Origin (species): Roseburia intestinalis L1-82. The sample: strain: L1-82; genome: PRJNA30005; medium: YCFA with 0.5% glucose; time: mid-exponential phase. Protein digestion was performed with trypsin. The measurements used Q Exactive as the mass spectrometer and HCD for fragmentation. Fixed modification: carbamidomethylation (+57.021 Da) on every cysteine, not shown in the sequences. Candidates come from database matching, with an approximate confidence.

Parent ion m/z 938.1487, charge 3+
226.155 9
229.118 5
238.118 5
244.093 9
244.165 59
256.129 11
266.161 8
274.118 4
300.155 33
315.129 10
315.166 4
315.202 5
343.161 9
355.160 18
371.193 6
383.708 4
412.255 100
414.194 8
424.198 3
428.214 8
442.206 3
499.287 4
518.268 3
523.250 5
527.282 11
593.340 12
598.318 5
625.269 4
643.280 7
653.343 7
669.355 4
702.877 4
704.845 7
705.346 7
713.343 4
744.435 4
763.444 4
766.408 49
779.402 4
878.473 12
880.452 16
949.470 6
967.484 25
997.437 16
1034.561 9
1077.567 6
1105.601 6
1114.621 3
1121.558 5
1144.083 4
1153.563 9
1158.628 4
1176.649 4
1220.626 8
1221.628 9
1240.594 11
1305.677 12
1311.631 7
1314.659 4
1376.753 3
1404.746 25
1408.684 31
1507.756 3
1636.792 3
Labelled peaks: 244.165 is y_2 | 315.202 is y_3 | 412.255 is y_4 | 598.318 is y_6 | 669.355 is y_7 | 766.408 is y_8 | 383.708 is y_8++ | 880.452 is y_9 | 967.484 is y_10 | 1153.563 is y_11 | 1240.594 is y_12 | 1311.631 is y_13 | 1408.684 is y_14 | 704.845 is y_14++ | 1507.756 is y_15 | 1636.792 is y_16 | 1221.628 is y_24++ | 1314.659 is y_26++ | 300.155 is b_3 | 371.193 is b_4 | 428.214 is b_5 | 527.282 is b_6 | 713.343 is b_8 | 949.470 is b_10 | 1077.567 is b_11 | 1305.677 is b_13 | 653.343 is b_13++ | 1404.746 is b_14 | 702.877 is b_14++ | 226.155 is y_2-H2O | 1158.628 is b_12-H2O | 499.287 is a_6 | 1376.753 is a_14 | 229.118 is int ID | 238.118 is int PAS-H2O | 244.093 is int DAG | 256.129 is int PAS | 266.161 is int HK | 274.118 is int SW | 343.161 is int DAGV | 355.160 is int PAAD | 442.206 is int PASW | 523.250 is int PAADPA | 643.280 is int PASWSN | 705.346 is y_14++ 13C
Possible peptides:
* AIDAGVDAVHKVEVPASWSNPAADPAPK, probability 99%
Elemental formula: C125H194N34O40 | Monoisotopic mass: 2811.4192 Da | Mass error: +1.8 ppm | Share of listed intensity explained: 83% | From protein: Pyruvate:ferredoxin oxidoreductase (nifJ, C7GD83) | Protein positions: 606-633 | Taxon: Roseburia intestinalis | Observed mass: 2811.424 Da